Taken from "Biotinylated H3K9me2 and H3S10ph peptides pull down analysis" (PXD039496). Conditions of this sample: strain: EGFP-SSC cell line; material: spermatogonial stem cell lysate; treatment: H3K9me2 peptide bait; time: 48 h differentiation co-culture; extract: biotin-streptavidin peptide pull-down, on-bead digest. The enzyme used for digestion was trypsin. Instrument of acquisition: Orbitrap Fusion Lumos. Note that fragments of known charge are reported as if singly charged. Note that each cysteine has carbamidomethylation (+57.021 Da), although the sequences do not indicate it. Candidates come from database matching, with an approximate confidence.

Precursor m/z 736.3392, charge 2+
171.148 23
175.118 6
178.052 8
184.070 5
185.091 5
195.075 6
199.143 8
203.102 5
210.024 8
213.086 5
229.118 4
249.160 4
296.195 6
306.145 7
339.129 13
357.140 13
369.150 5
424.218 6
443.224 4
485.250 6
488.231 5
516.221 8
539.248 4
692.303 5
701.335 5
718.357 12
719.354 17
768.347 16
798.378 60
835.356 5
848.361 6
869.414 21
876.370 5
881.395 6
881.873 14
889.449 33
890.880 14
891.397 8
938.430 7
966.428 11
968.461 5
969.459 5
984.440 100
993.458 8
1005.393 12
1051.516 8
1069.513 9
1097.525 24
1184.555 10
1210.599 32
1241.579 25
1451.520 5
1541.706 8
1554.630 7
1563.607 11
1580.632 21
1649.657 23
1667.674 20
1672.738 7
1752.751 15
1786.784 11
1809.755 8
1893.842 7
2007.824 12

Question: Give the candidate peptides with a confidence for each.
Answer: ETGSIS[+27.9949]APSEYFR
Certainty: probable

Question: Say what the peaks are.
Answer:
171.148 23 unassigned
175.118 6 y1
178.052 8 unassigned
184.070 5 unassigned
185.091 5 unassigned
195.075 6 unassigned
199.143 8 unassigned
203.102 5 a2
210.024 8 unassigned
213.086 5 b2-H2O
229.118 4 unassigned
249.160 4 unassigned
296.195 6 unassigned
306.145 7 unassigned
339.129 13 unassigned
357.140 13 b4-H2O
369.150 5 unassigned
424.218 6 unassigned
443.224 4 unassigned
485.250 6 y3
488.231 5 b5
516.221 8 unassigned
539.248 4 unassigned
692.303 5 unassigned
701.335 5 unassigned
718.357 12 unassigned
719.354 17 unassigned
768.347 16 unassigned
798.378 60 y6
835.356 5 unassigned
848.361 6 unassigned
869.414 21 y7
876.370 5 unassigned
881.395 6 unassigned
881.873 14 unassigned
889.449 33 unassigned
890.880 14 unassigned
891.397 8 unassigned
938.430 7 unassigned
966.428 11 y8-H2O
968.461 5 unassigned
969.459 5 unassigned
984.440 100 y8
993.458 8 unassigned
1005.393 12 unassigned
1051.516 8 unassigned
1069.513 9 unassigned
1097.525 24 y9
1184.555 10 y10
1210.599 32 unassigned
1241.579 25 y11
1451.520 5 unassigned
1541.706 8 unassigned
1554.630 7 unassigned
1563.607 11 unassigned
1580.632 21 unassigned
1649.657 23 unassigned
1667.674 20 unassigned
1672.738 7 unassigned
1752.751 15 unassigned
1786.784 11 unassigned
1809.755 8 unassigned
1893.842 7 unassigned
2007.824 12 unassigned

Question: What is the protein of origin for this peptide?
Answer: Scm polycomb group protein like 2 (Scml2, B1AVB3), residues 18 to 30.

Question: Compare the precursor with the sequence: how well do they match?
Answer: Error in ppm: +0.8 (calculated m/z 736.3386).

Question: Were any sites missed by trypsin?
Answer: None were missed.